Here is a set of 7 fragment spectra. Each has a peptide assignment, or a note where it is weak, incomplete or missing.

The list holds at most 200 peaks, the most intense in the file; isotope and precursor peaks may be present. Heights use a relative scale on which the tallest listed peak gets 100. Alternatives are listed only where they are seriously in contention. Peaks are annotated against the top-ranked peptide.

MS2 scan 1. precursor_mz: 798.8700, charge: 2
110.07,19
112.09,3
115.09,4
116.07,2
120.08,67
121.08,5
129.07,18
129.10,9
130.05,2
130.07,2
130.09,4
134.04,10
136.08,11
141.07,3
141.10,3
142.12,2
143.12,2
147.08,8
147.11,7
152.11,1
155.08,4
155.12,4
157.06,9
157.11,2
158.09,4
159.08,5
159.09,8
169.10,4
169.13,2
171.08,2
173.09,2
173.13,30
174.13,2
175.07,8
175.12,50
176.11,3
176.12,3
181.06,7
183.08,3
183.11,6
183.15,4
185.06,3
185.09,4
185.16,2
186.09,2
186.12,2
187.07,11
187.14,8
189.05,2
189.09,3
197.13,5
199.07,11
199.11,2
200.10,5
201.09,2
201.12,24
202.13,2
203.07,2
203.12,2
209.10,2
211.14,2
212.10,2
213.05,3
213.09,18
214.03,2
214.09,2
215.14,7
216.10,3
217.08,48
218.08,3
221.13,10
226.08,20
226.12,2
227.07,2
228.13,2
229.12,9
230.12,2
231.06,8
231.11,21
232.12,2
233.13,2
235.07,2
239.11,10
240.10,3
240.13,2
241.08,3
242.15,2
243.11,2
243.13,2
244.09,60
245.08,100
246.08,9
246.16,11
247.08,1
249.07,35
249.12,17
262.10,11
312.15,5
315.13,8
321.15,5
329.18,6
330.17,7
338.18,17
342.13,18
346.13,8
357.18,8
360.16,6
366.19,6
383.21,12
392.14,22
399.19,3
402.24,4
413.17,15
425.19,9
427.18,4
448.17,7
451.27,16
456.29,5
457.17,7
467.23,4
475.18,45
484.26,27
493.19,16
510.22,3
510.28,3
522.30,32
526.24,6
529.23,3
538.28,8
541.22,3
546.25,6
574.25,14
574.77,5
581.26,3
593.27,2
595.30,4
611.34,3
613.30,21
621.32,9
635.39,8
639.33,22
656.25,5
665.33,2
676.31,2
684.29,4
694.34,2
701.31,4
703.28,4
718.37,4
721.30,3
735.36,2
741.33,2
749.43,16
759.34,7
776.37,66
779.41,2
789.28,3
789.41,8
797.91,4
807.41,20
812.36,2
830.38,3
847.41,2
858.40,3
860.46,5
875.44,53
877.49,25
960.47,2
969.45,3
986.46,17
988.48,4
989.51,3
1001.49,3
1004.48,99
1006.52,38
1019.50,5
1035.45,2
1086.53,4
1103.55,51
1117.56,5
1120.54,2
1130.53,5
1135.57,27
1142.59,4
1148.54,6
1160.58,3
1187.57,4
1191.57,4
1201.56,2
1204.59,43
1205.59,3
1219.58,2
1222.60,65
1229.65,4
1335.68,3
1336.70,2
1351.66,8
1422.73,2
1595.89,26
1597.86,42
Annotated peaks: y1 +R at 175.12; y2 +A at 246.16; y3 +H at 383.21; y4 +T at 484.26; y5 +E at 613.30; y6 +Y at 776.37; y7 +V at 875.44; y8 +E at 1004.48; y9 +V at 1103.55; y10 +T at 1204.59; y11 +F at 1351.66; b2 +DE at 245.08; b3 +F at 392.14; b4 +T at 493.19; b6 +VE at 721.30; y1-H2O at 157.11; y1-NH3 at 158.09; y3-NH3 at 366.19; y4-NH3 at 467.23; y5-H2O at 595.30; y6-NH3 at 759.34; y7-NH3 at 858.40; y8-H2O at 986.46; y9-NH3 at 1086.53; y10-NH3 at 1187.57; b2-H2O at 227.07; b4-H2O at 475.18; b5-H2O at 574.25; a2 at 217.08; TV-CO internal at 173.13; TV-H2O internal at 183.11; TV internal at 201.12; HA internal at 209.10; FT-CO internal at 221.13; VE internal at 229.12; FT-H2O internal at 231.11; TH internal at 239.11; FT internal at 249.12; imm(H) at 110.07; imm(R-NH3) at 112.09; imm(F) at 120.08; imm(Y) at 136.08; imm(F) isotope at 121.08; TV-CO internal isotope at 174.13; y1 isotope at 176.12; TV internal isotope at 202.13; a2 isotope at 218.08; FT-H2O internal isotope at 232.12; b2 isotope at 246.08; b2 2nd isotope at 247.08; y10 isotope at 1205.59
Peptide candidates:
1. DEFTVEVYETHAR via the M+1 peak	99%
Molecular formula: C70H102N18O25
Intensity explained: 49%
Source protein: Leukocyte receptor cluster member 8 homolog isoform X1 (LOC118272325, A0A9R0EMB3)
Position in protein: 542-554
Species: Spodoptera frugiperda

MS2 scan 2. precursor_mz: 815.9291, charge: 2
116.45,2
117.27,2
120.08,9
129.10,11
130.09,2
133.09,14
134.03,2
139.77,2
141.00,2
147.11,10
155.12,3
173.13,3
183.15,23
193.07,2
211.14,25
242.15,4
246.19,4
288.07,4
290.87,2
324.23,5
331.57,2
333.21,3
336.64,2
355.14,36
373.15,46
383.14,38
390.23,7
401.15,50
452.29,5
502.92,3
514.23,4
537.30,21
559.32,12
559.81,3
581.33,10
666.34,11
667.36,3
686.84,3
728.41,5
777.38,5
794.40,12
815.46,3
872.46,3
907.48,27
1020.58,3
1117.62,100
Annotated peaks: y1 +K at 147.11; y3 +SV at 333.21; y4 +G at 390.23; y5 +F at 537.30; y6 +E at 666.34; y7 +Q at 794.40; y8 +L at 907.48; y9 +L at 1020.58; y10 +P at 1117.62; y10++ at 559.32; b3 +C[Pyro-carbamidomethyl]GS at 288.07; b4 +I at 401.15; b5 +L at 514.23; y1-H2O at 129.10; y1-NH3 at 130.09; y7-NH3 at 777.38; b4-H2O at 383.14; a4 at 373.15; LP-CO internal at 183.15; LP internal at 211.14; LQ internal at 242.15; ILP internal at 324.23; PLLQ internal at 452.29; PLLQE internal at 581.33; imm(F) at 120.08
Peptide candidates:
1. C[Pyro-carbamidomethyl]GSILPLLQEFGSVK	70%

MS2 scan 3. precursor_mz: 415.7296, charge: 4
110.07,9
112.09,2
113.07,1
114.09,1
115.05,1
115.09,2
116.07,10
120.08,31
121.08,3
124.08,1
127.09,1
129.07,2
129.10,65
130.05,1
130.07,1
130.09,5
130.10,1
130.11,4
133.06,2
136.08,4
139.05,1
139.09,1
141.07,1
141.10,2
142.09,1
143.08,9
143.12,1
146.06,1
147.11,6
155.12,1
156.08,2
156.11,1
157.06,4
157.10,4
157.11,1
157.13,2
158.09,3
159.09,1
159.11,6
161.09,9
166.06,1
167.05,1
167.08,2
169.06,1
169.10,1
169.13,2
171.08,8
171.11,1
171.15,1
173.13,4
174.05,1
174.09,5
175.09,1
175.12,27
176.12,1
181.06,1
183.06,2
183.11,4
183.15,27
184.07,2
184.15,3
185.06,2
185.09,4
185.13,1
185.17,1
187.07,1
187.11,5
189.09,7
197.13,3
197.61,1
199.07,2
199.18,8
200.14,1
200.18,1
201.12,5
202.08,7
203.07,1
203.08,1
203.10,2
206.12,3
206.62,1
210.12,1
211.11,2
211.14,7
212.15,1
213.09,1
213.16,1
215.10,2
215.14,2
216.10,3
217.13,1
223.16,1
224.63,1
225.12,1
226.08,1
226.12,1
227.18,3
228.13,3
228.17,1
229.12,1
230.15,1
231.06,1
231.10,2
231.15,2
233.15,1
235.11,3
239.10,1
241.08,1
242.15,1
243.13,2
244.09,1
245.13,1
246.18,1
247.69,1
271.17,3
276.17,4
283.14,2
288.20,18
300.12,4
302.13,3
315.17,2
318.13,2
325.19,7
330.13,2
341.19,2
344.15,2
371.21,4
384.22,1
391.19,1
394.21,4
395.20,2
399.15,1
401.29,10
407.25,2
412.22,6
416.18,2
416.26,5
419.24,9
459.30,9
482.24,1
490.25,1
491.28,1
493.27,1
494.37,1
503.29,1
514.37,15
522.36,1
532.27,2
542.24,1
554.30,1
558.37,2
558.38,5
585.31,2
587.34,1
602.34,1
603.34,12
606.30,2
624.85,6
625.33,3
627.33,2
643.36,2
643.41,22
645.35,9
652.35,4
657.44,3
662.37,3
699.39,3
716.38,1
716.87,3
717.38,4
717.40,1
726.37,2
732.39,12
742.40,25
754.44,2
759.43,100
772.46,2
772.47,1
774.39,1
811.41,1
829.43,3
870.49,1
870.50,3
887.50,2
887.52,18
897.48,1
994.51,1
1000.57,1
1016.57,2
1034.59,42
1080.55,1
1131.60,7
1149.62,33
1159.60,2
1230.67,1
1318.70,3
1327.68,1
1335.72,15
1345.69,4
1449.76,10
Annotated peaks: y1 +R at 175.12; y3 +PF at 419.24; y3++ at 210.12; y5 +SR at 662.37; y6 +P at 759.43; y7 +K at 887.52; y8 +F at 1034.59; y9 +D at 1149.62; y10++ +V at 624.85; y11 +S at 1335.72; y12 +N at 1449.76; b2 +PI at 211.14; b3 +N at 325.19; b4 +S at 412.22; y1-H2O at 157.11; y1-NH3 at 158.09; y5-NH3 at 645.35; y6-NH3 at 742.40; y6-H2O++ at 371.21; y7-NH3 at 870.50; y8-H2O at 1016.57; y9-H2O at 1131.60; y10-H2O at 1230.67; y12-H2O++ at 716.38; y12-NH3++ at 716.87; b4-H2O at 394.21; b5-H2O at 493.27; a2 at 183.15; PS-CO internal at 157.10; SV-CO internal at 159.11; PS-H2O internal at 167.08; SV-H2O internal at 169.10; NS-CO internal at 174.09; NS-H2O internal at 184.07; PS internal at 185.09; SV internal at 187.11; IN-CO internal at 200.14; NS internal at 202.08; VD internal at 215.10; PF-CO internal at 217.13; IN internal at 228.13; PF internal at 245.13; FK internal at 276.17; SVD internal at 302.13; INS internal at 315.17; PSR internal at 341.19; NSVD internal at 416.18; PSRPF internal at 585.31; imm(R-NH3) at 112.09; imm(F) at 120.08; imm(F) isotope at 121.08; y1 isotope at 176.12; a2 isotope at 184.15; NS internal isotope at 203.08; b2 isotope at 212.15
Peptide candidates:
1. PINSVDFKPSRPFR	99%
Molecular formula: C76H118N22O20
Error: +0.0 ppm
Intensity explained: 52%

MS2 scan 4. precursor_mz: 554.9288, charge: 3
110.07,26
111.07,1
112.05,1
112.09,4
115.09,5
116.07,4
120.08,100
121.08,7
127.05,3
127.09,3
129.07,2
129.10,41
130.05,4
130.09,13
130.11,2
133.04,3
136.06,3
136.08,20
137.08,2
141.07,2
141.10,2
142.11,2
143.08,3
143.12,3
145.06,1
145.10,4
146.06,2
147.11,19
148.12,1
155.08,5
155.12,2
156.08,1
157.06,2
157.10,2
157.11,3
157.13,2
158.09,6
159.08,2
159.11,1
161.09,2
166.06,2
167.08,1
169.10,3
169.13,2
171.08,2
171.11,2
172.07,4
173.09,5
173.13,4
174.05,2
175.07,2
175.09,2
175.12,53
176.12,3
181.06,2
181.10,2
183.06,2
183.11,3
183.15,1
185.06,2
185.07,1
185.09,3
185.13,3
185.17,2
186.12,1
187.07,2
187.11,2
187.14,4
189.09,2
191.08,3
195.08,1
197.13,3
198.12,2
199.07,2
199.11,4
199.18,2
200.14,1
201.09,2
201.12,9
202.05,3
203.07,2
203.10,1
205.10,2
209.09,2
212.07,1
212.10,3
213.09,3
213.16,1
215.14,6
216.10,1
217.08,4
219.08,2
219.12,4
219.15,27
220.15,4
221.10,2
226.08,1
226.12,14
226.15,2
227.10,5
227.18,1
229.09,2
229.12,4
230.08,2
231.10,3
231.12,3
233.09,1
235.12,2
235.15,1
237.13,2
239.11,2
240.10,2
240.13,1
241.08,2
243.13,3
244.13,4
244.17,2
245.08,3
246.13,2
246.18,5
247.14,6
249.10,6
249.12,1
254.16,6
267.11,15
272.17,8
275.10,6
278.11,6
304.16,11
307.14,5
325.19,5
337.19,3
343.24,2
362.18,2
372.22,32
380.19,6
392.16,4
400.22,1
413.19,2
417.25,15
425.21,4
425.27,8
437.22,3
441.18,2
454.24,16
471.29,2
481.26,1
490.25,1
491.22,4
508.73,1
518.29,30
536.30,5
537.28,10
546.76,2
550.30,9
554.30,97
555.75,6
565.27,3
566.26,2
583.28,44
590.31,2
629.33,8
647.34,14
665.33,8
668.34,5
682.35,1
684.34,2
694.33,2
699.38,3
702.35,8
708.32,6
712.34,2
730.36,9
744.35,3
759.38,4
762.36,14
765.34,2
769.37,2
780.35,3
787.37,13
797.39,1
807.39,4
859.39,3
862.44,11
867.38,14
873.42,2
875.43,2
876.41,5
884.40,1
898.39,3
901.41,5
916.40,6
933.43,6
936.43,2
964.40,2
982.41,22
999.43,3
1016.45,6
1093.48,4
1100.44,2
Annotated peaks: y1 +R at 175.12; y2 +E at 304.16; y3 +L at 417.25; y4 +T at 518.29; y5 +E at 647.34; y6 +D at 762.36; y7 +N at 876.41; y8 +G at 933.43; b2 +RP at 254.16; b3 +A at 325.19; b4 +E at 454.24; b5 +E at 583.28; b6 +F at 730.36; b7 +G at 787.37; b8 +N at 901.41; b9 +D at 1016.45; b9++ at 508.73; y1-H2O at 157.11; y1-NH3 at 158.09; y3-NH3 at 400.22; y5-H2O at 629.33; y6-H2O at 744.35; y7-NH3 at 859.39; y8-NH3 at 916.40; b2-NH3 at 237.13; b4-NH3 at 437.22; b5-H2O at 565.27; b5-NH3 at 566.26; b6-H2O at 712.34; b7-H2O at 769.37; b8-NH3 at 884.40; b9-NH3 at 999.43; a6 at 702.35; a7 at 759.38; a8 at 873.42; PA-CO internal at 141.10; PA internal at 169.10; GN internal at 172.07; AE-CO internal at 173.09; TL-CO internal at 187.14; TL-H2O internal at 197.13; AE internal at 201.09; ET-CO internal at 203.10; FG internal at 205.10; ET-H2O internal at 213.09; TL internal at 215.14; DE-CO internal at 217.08; ND internal at 230.08; ET internal at 231.10; LE internal at 243.13; DE internal at 245.08; imm(R-NH3) at 112.09; imm(F) at 120.08; imm(F) isotope at 121.08; y1 isotope at 176.12
Peptide candidates:
1. RPAEEFGNDETLER	99%
Molecular formula: C69H107N21O27
Error: +0.0 ppm
Intensity explained: 40%

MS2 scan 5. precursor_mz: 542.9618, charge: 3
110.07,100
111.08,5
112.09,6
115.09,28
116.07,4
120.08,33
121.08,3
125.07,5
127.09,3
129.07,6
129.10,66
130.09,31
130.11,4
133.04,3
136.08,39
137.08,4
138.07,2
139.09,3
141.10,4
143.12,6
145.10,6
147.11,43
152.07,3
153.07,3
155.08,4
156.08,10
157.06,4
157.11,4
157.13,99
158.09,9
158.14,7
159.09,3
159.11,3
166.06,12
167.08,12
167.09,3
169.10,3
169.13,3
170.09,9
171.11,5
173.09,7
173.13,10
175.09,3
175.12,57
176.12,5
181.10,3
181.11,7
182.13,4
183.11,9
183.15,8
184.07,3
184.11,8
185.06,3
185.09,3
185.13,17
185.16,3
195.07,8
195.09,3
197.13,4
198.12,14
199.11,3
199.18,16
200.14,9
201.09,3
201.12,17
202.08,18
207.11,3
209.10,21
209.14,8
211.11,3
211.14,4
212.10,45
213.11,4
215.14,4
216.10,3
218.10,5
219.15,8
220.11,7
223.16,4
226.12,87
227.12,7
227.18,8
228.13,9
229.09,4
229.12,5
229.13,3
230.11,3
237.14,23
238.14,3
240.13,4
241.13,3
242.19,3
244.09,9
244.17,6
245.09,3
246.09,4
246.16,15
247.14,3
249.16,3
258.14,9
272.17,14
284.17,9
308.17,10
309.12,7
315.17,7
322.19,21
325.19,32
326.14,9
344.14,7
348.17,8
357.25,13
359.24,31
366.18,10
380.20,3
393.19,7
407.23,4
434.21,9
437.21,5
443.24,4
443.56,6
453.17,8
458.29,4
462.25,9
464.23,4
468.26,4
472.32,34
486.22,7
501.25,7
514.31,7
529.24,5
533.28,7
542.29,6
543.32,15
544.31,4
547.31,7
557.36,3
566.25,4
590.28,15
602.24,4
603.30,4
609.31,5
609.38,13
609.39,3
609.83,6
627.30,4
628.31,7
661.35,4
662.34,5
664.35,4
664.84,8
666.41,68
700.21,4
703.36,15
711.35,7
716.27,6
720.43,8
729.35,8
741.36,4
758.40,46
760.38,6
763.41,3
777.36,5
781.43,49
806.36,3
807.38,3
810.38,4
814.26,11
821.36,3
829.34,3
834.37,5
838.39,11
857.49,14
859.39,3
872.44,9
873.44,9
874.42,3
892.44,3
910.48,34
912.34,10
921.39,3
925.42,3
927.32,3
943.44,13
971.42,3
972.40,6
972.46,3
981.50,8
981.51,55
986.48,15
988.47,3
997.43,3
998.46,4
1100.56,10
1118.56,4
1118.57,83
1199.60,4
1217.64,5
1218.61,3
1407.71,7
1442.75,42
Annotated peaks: y1 +R at 175.12; y2 +A at 246.16; y3 +I at 359.24; y4 +I at 472.32; y5 +H at 609.38; y6 +G at 666.41; y7 +N[Deamidated] at 781.43; y8 +E at 910.48; y9 +A at 981.51; y10 +H at 1118.57; y11 +V at 1217.64; y13 +PQ at 1442.75; b2 +AL at 185.13; y1-H2O at 157.11; y1-NH3 at 158.09; y2-NH3 at 229.13; y10-H2O at 1100.56; y12-H2O++ at 664.35; y12-NH3++ at 664.84; a2 at 157.13; GH-CO internal at 167.09; AE-CO internal at 173.09; HA-CO internal at 181.11; LP-CO internal at 183.15; GH internal at 195.09; PQ-CO internal at 198.12; II-CO internal at 199.18; QV-CO internal at 200.14; AE internal at 201.09; HA internal at 209.10; VH-CO internal at 209.14; LP internal at 211.14; PQ internal at 226.12; II internal at 227.18; QV internal at 228.13; VH internal at 237.14; VHA internal at 308.17; PQV internal at 325.19; VHAE internal at 437.21; HAEN[Deamidated] internal at 453.17; PQVH internal at 462.25; PQVHA internal at 533.28; imm(H) at 110.07; imm(R-NH3) at 112.09; imm(H) isotope at 111.08; a2 isotope at 158.14; y1 isotope at 176.12; PQ internal isotope at 227.12; VH internal isotope at 238.14
Peptide candidates:
1. ALPQVHAEN[Deamidated]GHIIAR	99%
Molecular formula: C71H115N23O21
Error: -0.1 ppm
Intensity explained: 48%

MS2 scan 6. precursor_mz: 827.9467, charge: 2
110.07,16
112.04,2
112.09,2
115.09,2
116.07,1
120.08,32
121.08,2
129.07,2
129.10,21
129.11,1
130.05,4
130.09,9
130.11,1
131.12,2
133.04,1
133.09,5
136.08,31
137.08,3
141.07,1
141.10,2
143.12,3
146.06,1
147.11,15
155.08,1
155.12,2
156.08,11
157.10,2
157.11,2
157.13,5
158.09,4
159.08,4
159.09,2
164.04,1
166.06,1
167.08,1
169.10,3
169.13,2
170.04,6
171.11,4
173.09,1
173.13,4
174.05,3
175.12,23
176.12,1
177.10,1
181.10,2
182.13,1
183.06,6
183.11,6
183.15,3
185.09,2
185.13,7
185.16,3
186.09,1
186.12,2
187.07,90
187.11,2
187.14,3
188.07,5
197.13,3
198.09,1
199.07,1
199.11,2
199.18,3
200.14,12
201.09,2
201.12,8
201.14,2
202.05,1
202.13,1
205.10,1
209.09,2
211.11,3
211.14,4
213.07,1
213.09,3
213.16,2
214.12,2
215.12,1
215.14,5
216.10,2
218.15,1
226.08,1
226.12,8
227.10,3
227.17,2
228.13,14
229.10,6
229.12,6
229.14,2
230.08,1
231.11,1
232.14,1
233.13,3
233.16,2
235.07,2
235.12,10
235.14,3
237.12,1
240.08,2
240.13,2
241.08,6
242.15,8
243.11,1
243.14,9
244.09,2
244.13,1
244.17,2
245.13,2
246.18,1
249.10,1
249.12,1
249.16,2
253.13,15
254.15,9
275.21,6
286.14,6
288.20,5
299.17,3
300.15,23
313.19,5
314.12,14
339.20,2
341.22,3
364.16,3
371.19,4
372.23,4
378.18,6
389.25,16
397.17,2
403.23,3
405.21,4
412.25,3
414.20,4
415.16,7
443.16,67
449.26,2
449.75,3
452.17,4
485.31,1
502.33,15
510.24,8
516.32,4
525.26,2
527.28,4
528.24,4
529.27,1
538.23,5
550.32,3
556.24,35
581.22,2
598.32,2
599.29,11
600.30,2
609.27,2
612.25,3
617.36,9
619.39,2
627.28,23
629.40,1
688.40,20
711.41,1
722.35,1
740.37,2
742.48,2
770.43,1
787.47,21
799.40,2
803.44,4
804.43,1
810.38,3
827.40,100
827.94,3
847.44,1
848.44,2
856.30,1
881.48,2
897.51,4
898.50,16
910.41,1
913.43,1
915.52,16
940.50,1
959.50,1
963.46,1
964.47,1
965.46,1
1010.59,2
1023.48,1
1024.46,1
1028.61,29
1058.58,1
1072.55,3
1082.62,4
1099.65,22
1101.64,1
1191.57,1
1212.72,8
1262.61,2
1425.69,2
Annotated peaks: y1 +K at 147.11; y2 +K at 275.21; y3 +N at 389.25; y4 +I at 502.33; y5 +D at 617.36; y6 +A at 688.40; y7 +V at 787.47; y8 +Q at 915.52; y9 +L at 1028.61; y10 +A at 1099.65; y10++ at 550.32; y11 +L at 1212.72; b3 +C[Pyro-carbamidomethyl]IG at 314.12; b4 +E at 443.16; b5 +L at 556.24; b6 +A at 627.28; b7 +L at 740.37; y1-H2O at 129.10; y1-NH3 at 130.09; y3-NH3 at 372.23; y4-NH3 at 485.31; y8-H2O at 897.51; y8-NH3 at 898.50; y8-H2O++ at 449.26; y8-NH3++ at 449.75; y9-H2O at 1010.59; y10-NH3 at 1082.62; b5-H2O at 538.23; b6-H2O at 609.27; b7-H2O at 722.35; a2 at 229.10; a4 at 415.16; a5 at 528.24; prec++ at 827.94; VAD internal at 286.14; QVA internal at 299.17; IGE internal at 300.15; ALQ internal at 313.19; LQV internal at 341.22; GELA internal at 371.19; ALQV internal at 412.25; QVAD internal at 414.20
Peptide candidates:
1. C[Pyro-carbamidomethyl]IGELALQVADINKK	70%

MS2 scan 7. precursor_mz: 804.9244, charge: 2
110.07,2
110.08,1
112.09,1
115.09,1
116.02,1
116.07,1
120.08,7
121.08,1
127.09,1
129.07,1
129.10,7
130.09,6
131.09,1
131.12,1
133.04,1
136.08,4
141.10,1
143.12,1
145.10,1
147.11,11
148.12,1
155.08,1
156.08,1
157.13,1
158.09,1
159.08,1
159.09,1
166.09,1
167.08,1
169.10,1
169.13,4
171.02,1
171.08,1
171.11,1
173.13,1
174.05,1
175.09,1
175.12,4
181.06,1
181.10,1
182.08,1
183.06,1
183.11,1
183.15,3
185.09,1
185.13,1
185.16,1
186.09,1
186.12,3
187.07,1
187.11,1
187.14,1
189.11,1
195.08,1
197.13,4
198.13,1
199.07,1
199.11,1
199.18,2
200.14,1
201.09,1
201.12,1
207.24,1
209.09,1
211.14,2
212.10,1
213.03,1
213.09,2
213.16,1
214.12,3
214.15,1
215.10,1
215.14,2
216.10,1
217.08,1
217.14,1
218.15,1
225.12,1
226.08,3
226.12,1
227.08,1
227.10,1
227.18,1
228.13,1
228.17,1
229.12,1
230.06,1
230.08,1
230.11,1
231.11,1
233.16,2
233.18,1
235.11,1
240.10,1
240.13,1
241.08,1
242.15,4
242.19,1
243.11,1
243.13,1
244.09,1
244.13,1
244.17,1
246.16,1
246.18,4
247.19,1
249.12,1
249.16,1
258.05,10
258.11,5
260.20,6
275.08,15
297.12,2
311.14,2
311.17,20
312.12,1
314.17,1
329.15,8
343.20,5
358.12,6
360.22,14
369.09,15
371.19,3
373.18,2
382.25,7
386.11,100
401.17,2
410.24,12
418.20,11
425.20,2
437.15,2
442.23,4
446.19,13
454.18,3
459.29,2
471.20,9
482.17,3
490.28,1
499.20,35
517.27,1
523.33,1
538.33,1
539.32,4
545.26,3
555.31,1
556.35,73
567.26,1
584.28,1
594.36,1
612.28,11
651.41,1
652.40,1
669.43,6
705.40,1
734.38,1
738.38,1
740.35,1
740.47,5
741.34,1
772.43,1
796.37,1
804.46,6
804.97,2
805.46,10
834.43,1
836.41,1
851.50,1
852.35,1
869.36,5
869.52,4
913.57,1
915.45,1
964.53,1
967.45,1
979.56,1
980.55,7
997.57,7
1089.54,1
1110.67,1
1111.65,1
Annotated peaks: y1 +K at 147.11; y2 +V at 246.18; y3 +N at 360.22; y4 +V at 459.29; y5 +P at 556.35; y6 +I at 669.43; y7 +A at 740.47; y9 +QE at 997.57; b2 +C[Carbamidomethyl]N at 275.08; b3 +Q[Ammonia-loss] at 386.11; b4 +L at 499.20; b5 +I at 612.28; y1-H2O at 129.10; y1-NH3 at 130.09; y2-H2O at 228.17; y3-NH3 at 343.20; y5-NH3 at 539.32; y6-NH3 at 652.40; y8-H2O at 851.50; y9-H2O at 979.56; y9-NH3 at 980.55; y9-H2O++ at 490.28; b2-NH3 at 258.05; b3-NH3 at 369.09; b4-NH3 at 482.17; b7-NH3 at 852.35; a1 at 133.04; a3 at 358.12; a4 at 471.20; a5 at 584.28; AI-CO internal at 157.13; PV-CO internal at 169.13; IP-CO internal at 183.15; AI internal at 185.13; VN-CO internal at 186.12; PV internal at 197.13; LI-CO internal at 199.18; EA internal at 201.09; IP internal at 211.14; VN internal at 214.12; IQ-CO internal at 214.15; Q[Ammonia-loss]L internal at 225.12; NQ[Ammonia-loss] internal at 226.08; LI internal at 227.18; QE-CO internal at 230.11; QE-H2O internal at 240.10; IQ internal at 242.15; QE internal at 258.11; PVN internal at 311.17; EAI internal at 314.17; QEA internal at 329.15; IQE internal at 371.19; PVNV internal at 410.24; IQEA internal at 442.23; y1-NH3 isotope at 131.09; y1 isotope at 148.12; PV internal isotope at 198.13; NQ[Ammonia-loss] internal isotope at 227.08; y2 isotope at 247.19
Peptide candidates:
1. C[Carbamidomethyl]NQ[Ammonia-loss]LIQEAIPVNVK	70%

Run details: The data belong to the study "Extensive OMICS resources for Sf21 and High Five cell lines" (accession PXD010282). Species in the dataset: Spodoptera frugiperda and Trichoplusia ni. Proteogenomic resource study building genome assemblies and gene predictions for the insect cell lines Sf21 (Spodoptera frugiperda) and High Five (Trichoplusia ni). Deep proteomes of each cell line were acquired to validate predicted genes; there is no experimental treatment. Proteolysis: trypsin. Peaks come from MaxQuant's processed lists, in which most multiply charged fragments are given as 1+.